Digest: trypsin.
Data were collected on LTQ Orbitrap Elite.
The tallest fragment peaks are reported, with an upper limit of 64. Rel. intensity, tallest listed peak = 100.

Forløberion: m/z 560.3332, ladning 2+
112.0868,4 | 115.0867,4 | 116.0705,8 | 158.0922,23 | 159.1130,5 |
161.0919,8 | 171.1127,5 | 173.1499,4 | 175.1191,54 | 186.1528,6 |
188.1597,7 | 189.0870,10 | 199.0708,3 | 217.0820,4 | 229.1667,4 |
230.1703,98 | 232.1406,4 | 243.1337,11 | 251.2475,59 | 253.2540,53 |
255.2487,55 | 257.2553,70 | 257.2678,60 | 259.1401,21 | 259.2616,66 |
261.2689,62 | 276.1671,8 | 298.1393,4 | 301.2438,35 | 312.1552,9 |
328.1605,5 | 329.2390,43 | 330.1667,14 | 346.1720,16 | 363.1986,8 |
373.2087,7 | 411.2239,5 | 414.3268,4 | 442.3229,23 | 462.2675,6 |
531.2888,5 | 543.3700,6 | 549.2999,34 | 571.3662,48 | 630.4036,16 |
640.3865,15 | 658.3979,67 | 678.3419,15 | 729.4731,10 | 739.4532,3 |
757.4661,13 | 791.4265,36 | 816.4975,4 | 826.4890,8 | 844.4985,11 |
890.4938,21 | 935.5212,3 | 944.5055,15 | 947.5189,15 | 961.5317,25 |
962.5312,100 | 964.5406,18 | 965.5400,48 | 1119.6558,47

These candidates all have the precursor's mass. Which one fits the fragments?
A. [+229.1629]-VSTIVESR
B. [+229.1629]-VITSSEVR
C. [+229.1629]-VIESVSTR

(C)
For the b and y ions, the match counts are 5 for A, 7 for B and 13 for C.

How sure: 99%
Peak annotations: 112.09 -> immonium R-17; 158.09 -> y1-17; 175.12 -> y1; 230.17 -> tag ion; 259.14 -> y2-17; 276.17 -> y2; 301.24 -> a1; 312.16 -> internal IES-18; 329.24 -> b1; 330.17 -> internal IES; 346.17 -> y3-17; 363.20 -> y3; 414.33 -> a2; 442.32 -> b2; 462.27 -> y4; 531.29 -> y5-18; 543.37 -> a3; 549.30 -> y5; 571.37 -> b3; 630.40 -> a4; 640.39 -> b4-18; 658.40 -> b4; 678.34 -> y6; 729.47 -> a5; 739.45 -> b5-18; 757.47 -> b5; 791.43 -> y7; 826.49 -> b6-18; 844.50 -> b6; 1119.66 -> precursor